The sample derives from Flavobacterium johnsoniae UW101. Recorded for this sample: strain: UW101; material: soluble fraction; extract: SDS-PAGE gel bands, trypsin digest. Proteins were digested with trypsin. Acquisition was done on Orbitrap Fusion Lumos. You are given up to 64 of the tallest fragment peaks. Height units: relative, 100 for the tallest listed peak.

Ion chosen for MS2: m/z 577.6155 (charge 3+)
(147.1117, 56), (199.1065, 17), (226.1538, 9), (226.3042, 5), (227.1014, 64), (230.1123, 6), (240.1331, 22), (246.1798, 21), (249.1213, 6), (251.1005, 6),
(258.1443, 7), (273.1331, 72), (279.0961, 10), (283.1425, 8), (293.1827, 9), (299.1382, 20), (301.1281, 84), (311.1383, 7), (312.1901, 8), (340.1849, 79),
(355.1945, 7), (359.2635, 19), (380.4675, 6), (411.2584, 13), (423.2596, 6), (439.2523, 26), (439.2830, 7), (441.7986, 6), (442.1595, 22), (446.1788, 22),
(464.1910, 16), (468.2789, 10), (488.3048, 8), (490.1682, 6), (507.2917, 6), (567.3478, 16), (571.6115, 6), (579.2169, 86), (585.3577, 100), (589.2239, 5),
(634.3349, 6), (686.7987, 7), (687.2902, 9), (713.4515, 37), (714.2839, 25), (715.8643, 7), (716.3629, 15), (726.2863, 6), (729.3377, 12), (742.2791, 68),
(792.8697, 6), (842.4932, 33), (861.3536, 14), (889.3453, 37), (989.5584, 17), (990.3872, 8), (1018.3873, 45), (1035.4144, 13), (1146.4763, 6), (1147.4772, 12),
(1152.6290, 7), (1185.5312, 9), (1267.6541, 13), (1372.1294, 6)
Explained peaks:
147.1117  y1
199.1065  internal PE-CO
226.1538  internal KP
227.1014  internal PE
240.1331  internal EK-H2O
246.1798  y2
251.1005  internal YD-CO
258.1443  internal EK
273.1331  a2
279.0961  internal YD
283.1425  internal YF-CO
293.1827  y5^2
301.1281  b2
311.1383  internal YF
340.1849  internal PEL
355.1945  internal EKP
359.2635  y3
439.2523  internal PELV
442.1595  internal YYD
446.1788  b3-H2O
464.1910  b3
468.2789  internal KPEL
488.3048  y4
567.3478  y5-H2O
571.6115  precursor-H2O^3
579.2169  b4
585.3577  y5
589.2239  internal YDYF
634.3349  y10^2
686.7987  b10^2
713.4515  y6
714.2839  a5
715.8643  y11^2
742.2791  b5
792.8697  b12^2
842.4932  y7
861.3536  a6
889.3453  b6
989.5584  y8
1018.3873  b7
1146.4763  b8
1152.6290  y9
1267.6541  y10
Interpretation: HYYDYFEKPELVK [0.99]
Theoretical neutral mass: 1729.8352 Da; Precursor error: -6.1 ppm; Matched intensity: 86%; Bonds covered: 11 of 12; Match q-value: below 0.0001; Protein match: Beta-ketoacyl synthase (Fjoh_1088, A5FKZ8); Position in protein: 117-129; Protein's organism: Flavobacterium johnsoniae; Measured neutral mass: 1729.825 Da